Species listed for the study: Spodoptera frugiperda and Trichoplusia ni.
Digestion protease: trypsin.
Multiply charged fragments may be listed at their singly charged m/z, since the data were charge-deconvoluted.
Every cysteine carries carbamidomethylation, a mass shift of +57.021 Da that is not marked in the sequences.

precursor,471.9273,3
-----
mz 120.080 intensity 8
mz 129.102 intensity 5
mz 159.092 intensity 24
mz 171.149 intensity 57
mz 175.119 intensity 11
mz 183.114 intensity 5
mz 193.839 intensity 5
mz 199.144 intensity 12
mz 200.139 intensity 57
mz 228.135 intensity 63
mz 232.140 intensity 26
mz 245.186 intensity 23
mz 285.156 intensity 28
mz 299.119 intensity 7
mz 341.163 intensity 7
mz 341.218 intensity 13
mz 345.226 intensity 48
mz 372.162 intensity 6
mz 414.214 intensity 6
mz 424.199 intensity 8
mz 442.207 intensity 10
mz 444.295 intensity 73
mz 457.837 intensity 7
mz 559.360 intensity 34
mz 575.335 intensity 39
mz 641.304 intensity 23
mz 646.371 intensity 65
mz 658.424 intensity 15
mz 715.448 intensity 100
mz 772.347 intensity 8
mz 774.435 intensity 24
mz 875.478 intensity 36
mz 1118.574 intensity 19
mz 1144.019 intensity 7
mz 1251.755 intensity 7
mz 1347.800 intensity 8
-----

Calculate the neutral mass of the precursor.
1412.760 Da, found by subtracting 1.00728 from the m/z and multiplying the difference by 3.

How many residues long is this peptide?
13 residues in total.

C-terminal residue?
Arginine (R).

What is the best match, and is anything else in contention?
- VVPGWTQAMVIGR (prob. 99%)

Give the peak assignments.
444.295 y4, 646.371 y6, 171.149 a2, 345.226 y3, 575.335 y5, 875.478 y8, 232.140 y2, 774.435 y7, 159.092 imm. W, 641.304 int. PGWTQA, 1118.574 y10, 199.144 b2, 175.119 y1, 442.207 int. PGWT, 341.163 int. PGW